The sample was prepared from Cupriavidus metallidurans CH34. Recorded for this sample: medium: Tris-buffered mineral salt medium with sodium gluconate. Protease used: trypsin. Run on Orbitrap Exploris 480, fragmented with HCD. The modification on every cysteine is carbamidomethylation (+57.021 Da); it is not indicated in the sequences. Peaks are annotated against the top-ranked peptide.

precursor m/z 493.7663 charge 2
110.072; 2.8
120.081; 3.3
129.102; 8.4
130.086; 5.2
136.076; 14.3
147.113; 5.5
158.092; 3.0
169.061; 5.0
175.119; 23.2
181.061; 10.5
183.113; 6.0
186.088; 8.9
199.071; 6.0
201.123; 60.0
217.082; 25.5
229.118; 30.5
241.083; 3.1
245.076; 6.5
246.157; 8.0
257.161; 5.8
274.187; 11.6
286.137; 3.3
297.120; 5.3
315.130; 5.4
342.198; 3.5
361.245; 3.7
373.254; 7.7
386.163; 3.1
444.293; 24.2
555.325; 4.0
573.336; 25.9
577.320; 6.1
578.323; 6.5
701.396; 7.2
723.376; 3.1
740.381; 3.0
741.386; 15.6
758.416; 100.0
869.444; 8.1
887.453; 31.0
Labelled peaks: 175.119 y1, 274.187 y2, 373.254 y3, 444.293 y4, 573.336 y5, 701.396 y6, 758.416 y7, 887.453 y8, 229.118 b2, 286.137 b3, 158.092 y1-17, 257.161 y2-17, 555.325 y5-18, 342.198 y6-18^2, 741.386 y7-17, 869.444 y8-18, 201.123 a2, 186.088 int(GQ), 297.120 int(EGQ-18), 315.130 int(EGQ), 386.163 int(GQEA)
Possible sequences:
- VEGQEAVVR	99%
Modified residues: none
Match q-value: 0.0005
Protein: DNA protection during starvation or oxydative stress transcription regulator protein Metalloregulation DNA-binding stress protein (dpsA, Q1LJ63)
Position in protein: 113-121
Protein's organism: Cupriavidus metallidurans
Precursor neutral mass: 985.518 Da